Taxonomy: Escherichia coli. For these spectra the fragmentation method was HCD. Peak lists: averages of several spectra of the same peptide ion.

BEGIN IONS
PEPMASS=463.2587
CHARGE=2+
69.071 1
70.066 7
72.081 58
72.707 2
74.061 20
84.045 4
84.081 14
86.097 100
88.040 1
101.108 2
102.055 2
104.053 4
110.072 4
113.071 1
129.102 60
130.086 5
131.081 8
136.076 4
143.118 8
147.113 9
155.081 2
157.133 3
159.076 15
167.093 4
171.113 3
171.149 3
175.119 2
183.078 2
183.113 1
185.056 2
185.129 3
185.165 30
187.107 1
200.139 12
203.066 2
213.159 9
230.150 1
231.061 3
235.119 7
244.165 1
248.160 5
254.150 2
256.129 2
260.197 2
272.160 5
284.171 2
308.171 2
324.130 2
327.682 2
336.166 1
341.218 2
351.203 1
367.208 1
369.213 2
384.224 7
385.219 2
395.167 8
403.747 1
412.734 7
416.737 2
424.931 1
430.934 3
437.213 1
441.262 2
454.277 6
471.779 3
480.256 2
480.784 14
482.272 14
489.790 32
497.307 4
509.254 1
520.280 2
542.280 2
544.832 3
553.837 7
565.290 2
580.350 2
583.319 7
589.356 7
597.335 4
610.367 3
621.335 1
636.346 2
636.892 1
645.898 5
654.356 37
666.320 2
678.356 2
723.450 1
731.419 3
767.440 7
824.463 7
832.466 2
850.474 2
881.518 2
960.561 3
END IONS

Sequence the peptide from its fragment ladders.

Precursor (2+) at m/z 463.2587: neutral mass 924.503 Da.

y ladder, read from the C-terminal end, beginning with water plus a proton (19.018):
y1 147.113: +128.095 = K
y2 260.197: +113.084 = L/I
y? 454.277: +194.080 = a gap that may be G + H (this step gives no order)
y? 583.319: +129.042 = E
y? 654.356: +71.037 = A
y? 767.440: +113.084 = L/I
y? 824.463: +57.023 = G
From the last y ion to the whole peptide (MH+): 101.05 = T

Stepping through the b ions from the N-terminus, beginning from a proton (1.007):
b2 159.076: +158.069 = a gap that may be A + S, or G + T (this step gives no order)
b3 272.160: +113.084 = L/I
b? 666.320: +394.160 = an unresolved gap
Beyond the last b ion, up to the whole peptide (MH+, less water): 241.18 = a gap that may be K + L/I (this step gives no order)

Combined: TGLAE[194.080 Da]LK. These steps give only the mass of each gap. L is written for L/I.

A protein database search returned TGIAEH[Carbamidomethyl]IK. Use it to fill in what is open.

H[Carbamidomethyl] weighs 194.080, for the gap of 194.080.
Its calculated mass is 924.503 Da, and the precursor gives 924.503.

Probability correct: 98%
Marked peaks: 74.061 -> a_1, 84.045 -> imm(E-H2O), 84.081 -> imm(K-NH3), 86.097 -> imm(L/I), 101.108 -> imm(K), 102.055 -> imm(E), 110.072 -> imm(H), 129.102 -> y_1-H2O, 130.086 -> y_1-NH3, 131.081 -> a_2, 147.113 -> y_1, 159.076 -> b_2, 244.165 -> a_3, 254.150 -> b_3-H2O, 260.197 -> y_2, 272.160 -> b_3, 327.682 -> y_5(2+), 384.224 -> y_6(2+), 395.167 -> int. AEH[Carbamidomethyl], 412.734 -> y_7(2+), 437.213 -> int. EH[Carbamidomethyl]I, 454.277 -> y_3, 583.319 -> y_4, 636.346 -> y_5-H2O, 654.356 -> y_5, 666.320 -> b_6, 767.440 -> y_6, 824.463 -> y_7